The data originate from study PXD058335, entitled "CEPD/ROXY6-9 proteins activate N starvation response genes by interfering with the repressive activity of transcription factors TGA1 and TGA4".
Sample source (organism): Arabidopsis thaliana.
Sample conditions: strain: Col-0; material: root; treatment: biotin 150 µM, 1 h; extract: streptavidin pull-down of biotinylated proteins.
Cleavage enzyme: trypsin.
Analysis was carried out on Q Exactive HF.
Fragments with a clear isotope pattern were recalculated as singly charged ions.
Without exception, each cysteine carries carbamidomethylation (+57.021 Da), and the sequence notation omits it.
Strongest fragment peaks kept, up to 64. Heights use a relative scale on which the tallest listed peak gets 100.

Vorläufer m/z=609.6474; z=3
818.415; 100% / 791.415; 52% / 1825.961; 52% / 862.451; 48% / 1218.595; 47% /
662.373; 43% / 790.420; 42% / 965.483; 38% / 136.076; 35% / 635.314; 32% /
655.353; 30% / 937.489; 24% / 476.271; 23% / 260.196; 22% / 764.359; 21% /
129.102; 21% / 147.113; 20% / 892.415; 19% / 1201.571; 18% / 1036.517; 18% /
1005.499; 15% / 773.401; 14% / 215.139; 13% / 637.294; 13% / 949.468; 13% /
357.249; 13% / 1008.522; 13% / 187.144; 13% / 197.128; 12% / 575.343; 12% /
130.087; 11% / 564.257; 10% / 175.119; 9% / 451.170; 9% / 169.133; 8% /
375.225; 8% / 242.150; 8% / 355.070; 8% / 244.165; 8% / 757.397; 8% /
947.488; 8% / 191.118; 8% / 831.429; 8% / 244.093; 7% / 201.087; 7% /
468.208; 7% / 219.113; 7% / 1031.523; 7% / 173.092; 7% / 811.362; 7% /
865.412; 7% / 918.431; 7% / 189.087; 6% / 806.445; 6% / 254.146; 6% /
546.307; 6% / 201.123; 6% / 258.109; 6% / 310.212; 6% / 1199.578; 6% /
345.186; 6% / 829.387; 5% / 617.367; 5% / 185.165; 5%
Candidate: STRPVGGYFAESVTDLK 99%
Elemental formula: C81H127N21O27 | Theoretical neutral mass: 1825.9210 Da | Observed mass: 1825.920 Da
Assigned peaks:
818.415 b8
791.415 y7
862.451 y8
662.373 y6
790.420 a8
965.483 b9
136.076 imm Y
655.353 b7
937.489 a9
476.271 y4
260.196 y2
129.102 y1-H2O
147.113 y1
1036.517 b10
773.401 y7-H2O
1008.522 a10
197.128 internal PV
575.343 y5
130.087 y1-NH3
169.133 internal PV-CO
375.225 y3
191.118 internal FA-CO
201.087 internal AE
219.113 internal FA
173.092 internal AE-CO
189.087 b2
201.123 internal VT
345.186 b3